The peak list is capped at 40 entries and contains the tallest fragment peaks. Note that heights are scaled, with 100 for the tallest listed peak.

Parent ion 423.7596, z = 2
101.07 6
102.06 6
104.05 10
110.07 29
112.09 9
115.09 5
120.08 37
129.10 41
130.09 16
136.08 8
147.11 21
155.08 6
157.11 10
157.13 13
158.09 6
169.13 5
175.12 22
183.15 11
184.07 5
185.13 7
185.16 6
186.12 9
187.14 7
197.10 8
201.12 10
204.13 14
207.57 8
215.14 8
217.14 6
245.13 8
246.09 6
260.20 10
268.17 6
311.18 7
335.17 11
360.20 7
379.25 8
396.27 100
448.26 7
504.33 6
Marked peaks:
147.11  y1 +K
204.13  y2 +G
335.17  y3 +M
448.26  y4 +L
185.13  b2 +IA
129.10  y1-H2O
130.09  y1-NH3
186.12  y2-H2O
268.17  b3-H2O
157.13  a2
104.05  immonium M
Candidate peptides:
- IATILMGK, probability 99%
Modified residues: none
Error: +0.2 ppm
Explained intensity: 30%
Protein: Large ribosomal subunit protein uL13m (mrpl23, Q7SBV6)
Observed mass: 845.505 Da

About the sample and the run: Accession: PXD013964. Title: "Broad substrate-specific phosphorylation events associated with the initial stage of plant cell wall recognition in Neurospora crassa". The sample was taken from Neurospora crassa. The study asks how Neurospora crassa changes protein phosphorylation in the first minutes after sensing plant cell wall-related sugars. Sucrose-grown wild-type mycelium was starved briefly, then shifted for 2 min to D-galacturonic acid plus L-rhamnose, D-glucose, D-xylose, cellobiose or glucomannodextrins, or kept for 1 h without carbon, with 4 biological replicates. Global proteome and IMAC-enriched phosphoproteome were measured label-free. The protein sample was treated with trypsin for digestion. The data come from Q Exactive.